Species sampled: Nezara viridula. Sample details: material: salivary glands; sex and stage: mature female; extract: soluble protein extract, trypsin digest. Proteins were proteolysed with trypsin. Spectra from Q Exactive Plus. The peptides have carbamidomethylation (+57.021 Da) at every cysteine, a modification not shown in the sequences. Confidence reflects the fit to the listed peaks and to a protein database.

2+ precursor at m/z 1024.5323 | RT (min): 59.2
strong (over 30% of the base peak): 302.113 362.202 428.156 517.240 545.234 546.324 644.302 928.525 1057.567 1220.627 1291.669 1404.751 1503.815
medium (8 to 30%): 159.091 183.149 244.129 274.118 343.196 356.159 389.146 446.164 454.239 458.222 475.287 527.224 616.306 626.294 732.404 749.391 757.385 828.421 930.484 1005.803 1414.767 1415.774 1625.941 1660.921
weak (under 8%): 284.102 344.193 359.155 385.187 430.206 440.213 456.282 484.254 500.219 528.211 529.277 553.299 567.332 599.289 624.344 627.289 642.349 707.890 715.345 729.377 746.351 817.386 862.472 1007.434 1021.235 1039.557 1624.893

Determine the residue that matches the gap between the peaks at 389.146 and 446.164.
Delta = 57.018; match: glycine (G) (residue mass 57.021).

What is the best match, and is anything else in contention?
#1 DWSGVVIAYEPVWAIGTGK (prob. 99%)

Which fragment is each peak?
y4 = 362.202 | y5 = 475.287 | y6 = 546.324 | y7 = 732.404 | y9 = 928.525 | y10 = 1057.567 | y11 = 1220.627 | y12 = 1291.669 | y13 = 1404.751 | y14 = 1503.815 | b2 = 302.113 | b3 = 389.146 | b4 = 446.164 | b5 = 545.234 | b6 = 644.302 | b7 = 757.385 | b8 = 828.421 | y4-H2O = 344.193 | y10-H2O = 1039.557 | b2-H2O = 284.102 | b4-H2O = 428.156 | b5-H2O = 527.224 | b6-H2O = 626.294 | a2 = 274.118 | a5 = 517.240 | a6 = 616.306 | int. SGV = 244.129 | int. SGVV = 343.196 | int. WSGV = 430.206 | int. PVWAI = 567.332 | immonium W = 159.091